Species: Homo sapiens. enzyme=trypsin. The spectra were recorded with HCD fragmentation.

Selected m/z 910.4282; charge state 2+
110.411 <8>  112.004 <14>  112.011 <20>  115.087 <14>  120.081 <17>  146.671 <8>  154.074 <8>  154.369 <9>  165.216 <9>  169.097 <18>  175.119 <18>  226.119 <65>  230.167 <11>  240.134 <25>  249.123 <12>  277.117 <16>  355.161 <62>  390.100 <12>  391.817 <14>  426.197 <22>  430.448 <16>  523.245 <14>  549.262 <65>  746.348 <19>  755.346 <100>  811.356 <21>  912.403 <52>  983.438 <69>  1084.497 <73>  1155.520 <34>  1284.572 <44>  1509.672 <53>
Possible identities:
- AAPAPQEATATFN(+0.98)STADR, confident, 99%
Molecular formula: C76H118N22O30
Mass error: +1.9 ppm
Matched intensity: 83%
Backbone bonds with an ion: 10 of 17
From protein: Intercellular adhesion molecule 2 (ICAM2, P13598)
Taxon: Homo sapiens
Measured neutral mass: 1818.842 Da
Residues whose order the peaks leave open: A1-P3, P5-Q6, F12-N13, S14-D17
Annotated peaks:
110.411 <8>[?]  112.004 <14>[?]  112.011 <20>[?]  115.087 <14>[a2]  120.081 <17>[imm F]  146.671 <8>[?]  154.074 <8>[?]  154.369 <9>[?]  165.216 <9>[?]  169.097 <18>[internal AP]  175.119 <18>[y1]  226.119 <65>[internal PQ]  230.167 <11>[?]  240.134 <25>[b3]  249.123 <12>[internal TF]  277.117 <16>[?]  355.161 <62>[internal PQE]  390.100 <12>[?]  391.817 <14>[?]  426.197 <22>[internal APQE]  430.448 <16>[?]  523.245 <14>[?]  549.262 <65>[y5]  746.348 <19>[y14-H2O^2]  755.346 <100>[y14^2]  811.356 <21>[y7]  912.403 <52>[y8]  983.438 <69>[y9]  1084.497 <73>[y10]  1155.520 <34>[y11]  1284.572 <44>[y12]  1509.672 <53>[y14]